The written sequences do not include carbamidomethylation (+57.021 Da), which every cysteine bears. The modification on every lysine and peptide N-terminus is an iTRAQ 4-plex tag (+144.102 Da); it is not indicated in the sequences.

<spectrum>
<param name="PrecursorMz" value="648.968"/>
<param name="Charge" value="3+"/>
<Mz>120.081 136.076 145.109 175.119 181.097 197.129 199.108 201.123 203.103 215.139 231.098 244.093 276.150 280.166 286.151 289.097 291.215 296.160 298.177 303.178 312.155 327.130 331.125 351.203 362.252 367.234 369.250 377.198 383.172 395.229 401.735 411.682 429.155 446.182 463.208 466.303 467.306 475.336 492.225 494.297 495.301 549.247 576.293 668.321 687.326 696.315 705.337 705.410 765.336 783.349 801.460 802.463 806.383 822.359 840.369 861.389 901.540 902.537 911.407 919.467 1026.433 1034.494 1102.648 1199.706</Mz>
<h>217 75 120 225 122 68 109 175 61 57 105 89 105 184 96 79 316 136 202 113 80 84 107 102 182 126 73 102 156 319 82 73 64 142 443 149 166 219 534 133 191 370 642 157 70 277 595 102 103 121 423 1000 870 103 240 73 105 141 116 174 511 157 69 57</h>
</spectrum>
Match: MTN[Deamidated]GFSGADLTEICQR, very high
Modifications: deamidation on N3; Elemental formula: C77[13C]3H129N22[15N]O29S2; Calculated mass: 1943.8839 Da; Explained intensity: 57%; Bonds covered: 15 of 15; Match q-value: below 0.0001; Source protein: Transitional endoplasmic reticulum ATPase (Vcp, Q01853); Residues: 678-693; Neutral mass: 1943.882 Da
Fragment ions:
mz,ion
120.081,imm(F)
145.109,tag ion
175.119,y1
197.129,int. LT-H2O
203.103,int. TE-CO
215.139,int. LT
231.098,int. TE
244.093,int. GAD
276.150,b1
286.151,y2-NH3
289.097,int. CQ
303.178,y2
331.125,int. SGAD
377.198,b2
446.182,y3-NH3
463.208,y3
492.225,b3
549.247,b4
576.293,y4
668.321,a5
687.326,y5-H2O
696.315,b5
705.337,y5
765.336,b6-H2O
783.349,b6
806.383,y6
822.359,b7-H2O
840.369,b7
911.407,b8
919.467,y7
1026.433,b9
1034.494,y8

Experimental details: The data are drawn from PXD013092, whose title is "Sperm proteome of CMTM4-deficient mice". The sample was prepared from Mus musculus. Recorded for this sample: material: sperm; itraq mix: Cmtm4 knockout and wild type. The protease here was trypsin. Instrument for these spectra: Q Exactive.